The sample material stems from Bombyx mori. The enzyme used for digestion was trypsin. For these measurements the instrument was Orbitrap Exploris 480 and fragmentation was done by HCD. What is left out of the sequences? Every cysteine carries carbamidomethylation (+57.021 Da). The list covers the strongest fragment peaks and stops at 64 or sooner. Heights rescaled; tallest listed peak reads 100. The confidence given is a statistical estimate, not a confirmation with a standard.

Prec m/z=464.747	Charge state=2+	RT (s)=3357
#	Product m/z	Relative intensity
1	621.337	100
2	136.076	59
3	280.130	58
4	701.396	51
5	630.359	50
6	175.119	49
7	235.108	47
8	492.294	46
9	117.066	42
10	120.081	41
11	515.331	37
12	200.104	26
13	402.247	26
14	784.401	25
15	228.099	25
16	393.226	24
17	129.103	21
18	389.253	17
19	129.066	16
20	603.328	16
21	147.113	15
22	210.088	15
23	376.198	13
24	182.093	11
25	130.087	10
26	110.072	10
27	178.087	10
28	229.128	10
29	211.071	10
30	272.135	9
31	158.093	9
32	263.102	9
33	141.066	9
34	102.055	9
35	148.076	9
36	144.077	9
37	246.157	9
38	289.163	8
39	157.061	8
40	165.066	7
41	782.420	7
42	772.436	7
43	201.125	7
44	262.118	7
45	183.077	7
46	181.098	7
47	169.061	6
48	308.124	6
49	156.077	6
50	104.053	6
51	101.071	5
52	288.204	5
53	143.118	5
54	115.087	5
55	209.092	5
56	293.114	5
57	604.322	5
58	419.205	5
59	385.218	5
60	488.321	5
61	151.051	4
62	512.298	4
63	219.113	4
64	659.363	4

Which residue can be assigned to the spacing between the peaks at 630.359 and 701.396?
Here the gap is 71.037, a match for alanine (A) with its residue mass of 71.037.

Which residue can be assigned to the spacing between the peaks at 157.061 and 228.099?
A residue mass of 71.037, that of alanine (A), matches the observed gap of 71.038.

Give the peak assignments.
129.07 is a1, 157.06 is b1, 158.09 is y1-NH3, 175.12 is y1, 200.10 is a2, 210.09 is b2-H2O, 211.07 is b2-NH3, 228.10 is b2, 272.14 is y2-NH3, 289.16 is y2, 385.22 is y3-NH3, 402.25 is y3, 515.33 is y4, 630.36 is y5, 701.40 is y6, 772.44 is y7

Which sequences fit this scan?
(+42.01)-NAADIINR
How sure: 0.85
Also possible: another sequence or form - 0.15

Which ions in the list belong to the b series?
b1 and b2.

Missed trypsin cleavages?
Zero missed sites.